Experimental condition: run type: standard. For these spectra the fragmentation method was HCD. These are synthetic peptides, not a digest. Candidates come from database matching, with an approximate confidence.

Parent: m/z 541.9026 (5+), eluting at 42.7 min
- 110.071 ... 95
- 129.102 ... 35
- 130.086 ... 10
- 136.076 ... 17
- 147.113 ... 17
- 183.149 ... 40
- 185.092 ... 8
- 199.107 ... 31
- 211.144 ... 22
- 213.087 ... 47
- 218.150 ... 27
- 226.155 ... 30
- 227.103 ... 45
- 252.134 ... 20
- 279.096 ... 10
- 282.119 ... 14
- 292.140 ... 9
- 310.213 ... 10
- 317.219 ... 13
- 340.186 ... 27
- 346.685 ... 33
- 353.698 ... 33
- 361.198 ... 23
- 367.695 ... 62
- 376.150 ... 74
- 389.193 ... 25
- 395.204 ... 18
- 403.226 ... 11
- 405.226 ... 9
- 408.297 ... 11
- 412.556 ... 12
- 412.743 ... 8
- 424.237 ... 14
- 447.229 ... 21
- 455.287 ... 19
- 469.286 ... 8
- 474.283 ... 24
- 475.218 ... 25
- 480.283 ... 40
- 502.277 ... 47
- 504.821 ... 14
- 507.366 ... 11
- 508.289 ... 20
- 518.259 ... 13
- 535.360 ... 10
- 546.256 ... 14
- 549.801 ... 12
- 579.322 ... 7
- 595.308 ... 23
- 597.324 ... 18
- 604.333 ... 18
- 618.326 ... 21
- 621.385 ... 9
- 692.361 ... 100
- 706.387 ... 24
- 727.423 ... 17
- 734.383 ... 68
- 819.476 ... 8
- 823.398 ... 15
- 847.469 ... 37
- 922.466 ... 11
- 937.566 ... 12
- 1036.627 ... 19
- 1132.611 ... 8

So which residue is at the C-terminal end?
K (lysine).

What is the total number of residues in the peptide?
25 residues.

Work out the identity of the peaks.
m/z 147.113: y_1
m/z 218.150: y_2
m/z 317.219: y_3
m/z 480.283: y_4
m/z 595.308: y_5
m/z 692.361: y_6
m/z 346.685: y_6++
m/z 823.398: y_7
m/z 922.466: y_8
m/z 1132.611: y_10
m/z 227.103: b_2
m/z 340.186: b_3
m/z 597.324: b_6
m/z 734.383: b_7
m/z 367.695: b_7++
m/z 847.469: b_8
m/z 424.237: b_8++
m/z 549.801: b_11++
m/z 618.326: b_12++
m/z 412.556: b_12+++
m/z 129.102: y_1-H2O
m/z 130.086: y_1-NH3
m/z 199.107: a_2
m/z 706.387: a_7
m/z 819.476: a_8
m/z 183.149: internal IP-CO
m/z 185.092: internal PD-CO
m/z 211.144: internal IP
m/z 213.087: internal PD
m/z 226.155: internal PK
m/z 252.134: internal PPG
m/z 279.096: internal DY
m/z 282.119: internal SGH
m/z 292.140: internal PGH
m/z 310.213: internal PIV
m/z 376.150: internal PDY
m/z 389.193: internal PPGH
m/z 395.204: internal LSGH
m/z 405.226: internal GHIP
m/z 475.218: internal PDYV
m/z 502.277: internal PPGHI
m/z 535.360: internal PKPIV
m/z 546.256: internal PDYVA
m/z 110.071: H immonium
m/z 136.076: Y immonium

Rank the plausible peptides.
PELLSGHIPPGHIPKPIVMPDYVAK
Conf.: 0.99

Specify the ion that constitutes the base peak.
At m/z 692.361 the ion is y_6, which denotes the last 6 residues (PDYVAK), charge 1+.